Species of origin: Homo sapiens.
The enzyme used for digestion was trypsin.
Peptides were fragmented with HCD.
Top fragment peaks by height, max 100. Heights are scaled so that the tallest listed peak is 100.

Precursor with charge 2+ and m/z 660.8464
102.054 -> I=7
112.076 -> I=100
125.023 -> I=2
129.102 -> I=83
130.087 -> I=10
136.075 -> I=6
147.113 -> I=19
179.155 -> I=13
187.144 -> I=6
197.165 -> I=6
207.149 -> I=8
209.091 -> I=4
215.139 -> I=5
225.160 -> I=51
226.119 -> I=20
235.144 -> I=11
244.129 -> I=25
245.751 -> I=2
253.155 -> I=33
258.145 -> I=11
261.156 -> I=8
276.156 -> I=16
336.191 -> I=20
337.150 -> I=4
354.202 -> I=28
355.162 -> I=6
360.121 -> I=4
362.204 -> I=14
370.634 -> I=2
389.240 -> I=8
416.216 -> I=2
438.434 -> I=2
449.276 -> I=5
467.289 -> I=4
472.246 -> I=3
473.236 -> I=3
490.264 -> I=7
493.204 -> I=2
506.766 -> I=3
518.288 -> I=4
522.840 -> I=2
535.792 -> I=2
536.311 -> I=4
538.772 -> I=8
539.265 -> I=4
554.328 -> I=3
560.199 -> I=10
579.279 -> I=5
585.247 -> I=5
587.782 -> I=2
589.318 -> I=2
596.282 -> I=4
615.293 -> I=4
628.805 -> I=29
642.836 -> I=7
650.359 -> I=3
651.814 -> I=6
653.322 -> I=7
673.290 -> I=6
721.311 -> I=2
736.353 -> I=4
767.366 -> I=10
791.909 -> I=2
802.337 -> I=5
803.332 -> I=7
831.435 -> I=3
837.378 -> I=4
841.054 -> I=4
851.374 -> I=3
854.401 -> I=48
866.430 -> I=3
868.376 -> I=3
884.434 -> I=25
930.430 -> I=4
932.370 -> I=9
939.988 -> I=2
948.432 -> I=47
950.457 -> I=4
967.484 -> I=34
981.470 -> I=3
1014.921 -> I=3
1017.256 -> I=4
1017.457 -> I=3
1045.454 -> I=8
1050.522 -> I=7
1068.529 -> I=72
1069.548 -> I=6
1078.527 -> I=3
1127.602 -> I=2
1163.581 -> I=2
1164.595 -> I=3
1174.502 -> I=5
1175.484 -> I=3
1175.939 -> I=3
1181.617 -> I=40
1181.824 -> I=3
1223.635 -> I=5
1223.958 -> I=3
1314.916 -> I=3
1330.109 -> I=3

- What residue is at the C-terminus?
  The residue is lysine (K).

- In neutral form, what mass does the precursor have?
  Subtract 1.00728 from the m/z and multiply the result by 2: 1319.678 Da.

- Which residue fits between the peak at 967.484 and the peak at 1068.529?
  Difference 101.045, in line with threonine (T) (residue mass 101.048).

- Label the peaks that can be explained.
  147.113 is y1 +K | 261.156 is y2 +N | 362.204 is y3 +T | 490.264 is y4 +Q | 653.322 is y5 +Y | 767.366 is y6 +N | 854.401 is y7 +S | 967.484 is y8 +L | 1068.529 is y9 +T | 1181.617 is y10 +L | 253.155 is b2 +(ac)-PL | 354.202 is b3 +T | 467.289 is b4 +L | 831.435 is b7 +SNY | 129.102 is y1-H2O | 130.087 is y1-NH3 | 244.129 is y2-NH3 | 472.246 is y4-H2O | 473.236 is y4-NH3 | 837.378 is y7-NH3 | 950.457 is y8-NH3 | 1050.522 is y9-H2O | 1164.595 is y10-NH3 | 235.144 is b2-H2O | 336.191 is b3-H2O | 449.276 is b4-H2O | 536.311 is b5-H2O | 650.359 is b6-H2O | 112.076 is a1 | 225.160 is a2 | 187.144 is internal LT-CO | 215.139 is internal LT | 416.216 is internal TLSN | 493.204 is internal SNYQ | 136.075 is imm(Y)

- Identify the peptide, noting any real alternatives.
  (ac)-PLTLSNYQTNK
Estimated confidence: 90%